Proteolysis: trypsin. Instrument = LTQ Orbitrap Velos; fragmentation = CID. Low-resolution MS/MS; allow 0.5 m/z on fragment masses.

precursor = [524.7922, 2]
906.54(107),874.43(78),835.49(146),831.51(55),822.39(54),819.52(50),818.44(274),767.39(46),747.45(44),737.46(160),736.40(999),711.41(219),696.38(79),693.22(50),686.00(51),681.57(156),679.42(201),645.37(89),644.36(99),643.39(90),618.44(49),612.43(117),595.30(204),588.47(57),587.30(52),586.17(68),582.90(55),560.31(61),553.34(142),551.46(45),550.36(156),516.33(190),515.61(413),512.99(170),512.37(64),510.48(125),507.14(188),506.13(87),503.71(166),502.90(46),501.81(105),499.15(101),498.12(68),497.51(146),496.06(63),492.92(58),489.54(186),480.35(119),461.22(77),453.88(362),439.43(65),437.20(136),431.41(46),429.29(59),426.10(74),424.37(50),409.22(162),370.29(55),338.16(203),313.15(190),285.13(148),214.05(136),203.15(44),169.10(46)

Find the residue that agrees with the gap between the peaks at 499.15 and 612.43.
Gap of 113.28 observed, consistent with residue mass 113.08 for leucine or isoleucine (L/I).

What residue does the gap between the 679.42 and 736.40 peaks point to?
They sit 56.98 apart, and that matches glycine (G) (residue mass 57.02).

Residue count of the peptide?
It contains 10 residues.

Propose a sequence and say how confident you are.
AAAVGEIVYR (confidence 99%)

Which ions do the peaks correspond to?
214.05: b3; 285.13: a4; 313.15: b4; 338.16: y2; 370.29: b5; 437.20: y3; 453.88: y8 2+; 489.54: y9 2+; 499.15: b6; 515.61: p-H2O 2+; 550.36: y4; 551.46: y4 isotope; 612.43: b7; 679.42: y5; 711.41: b8; 736.40: y6; 737.46: y6 isotope; 818.44: y7-NH3; 819.52: y7-NH3 isotope; 835.49: y7; 874.43: b9; 906.54: y8

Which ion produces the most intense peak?
mz=736.40; ion=y6; description=the last 6 residues (GEIVYR), charge 1+